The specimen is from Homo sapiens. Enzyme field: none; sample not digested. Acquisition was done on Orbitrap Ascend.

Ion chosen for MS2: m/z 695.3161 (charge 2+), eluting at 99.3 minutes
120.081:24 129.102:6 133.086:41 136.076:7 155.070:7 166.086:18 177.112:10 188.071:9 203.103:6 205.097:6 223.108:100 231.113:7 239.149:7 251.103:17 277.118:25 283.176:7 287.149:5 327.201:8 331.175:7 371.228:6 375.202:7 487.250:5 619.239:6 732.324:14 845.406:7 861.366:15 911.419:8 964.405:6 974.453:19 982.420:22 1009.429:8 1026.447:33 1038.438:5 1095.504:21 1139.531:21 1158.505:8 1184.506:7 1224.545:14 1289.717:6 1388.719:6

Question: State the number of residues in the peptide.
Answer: Its length is 11 residues.

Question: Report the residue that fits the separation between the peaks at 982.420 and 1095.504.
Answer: The separation is 113.084, consistent with leucine or isoleucine (L/I) at residue mass 113.084.

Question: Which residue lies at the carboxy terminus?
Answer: Phenylalanine, i.e. F.

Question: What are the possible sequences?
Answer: SYIDMDKELEF - 0.99

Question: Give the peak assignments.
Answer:
| m/z | ion |
|---|---|
| 223.108 | a_2 |
| 1026.447 | y_8 |
| 277.118 | y_2-H2O |
| 120.081 | imm F |
| 982.420 | b_8 |
| 1139.531 | y_9 |
| 1095.504 | b_9 |
| 166.086 | y_1 |
| 251.103 | b_2 |
| 1224.545 | b_10 |
| 1009.429 | y_8-NH3 |
| 911.419 | y_7 |
| 136.076 | imm Y |
| 371.228 | int. KEL |
| 964.405 | b_8-H2O |

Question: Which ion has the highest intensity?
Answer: Assignment for m/z 223.108: a_2, i.e. the first 2 residues (SY), charge 1+, minus CO.

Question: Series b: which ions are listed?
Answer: b2, b8, b9 and b10.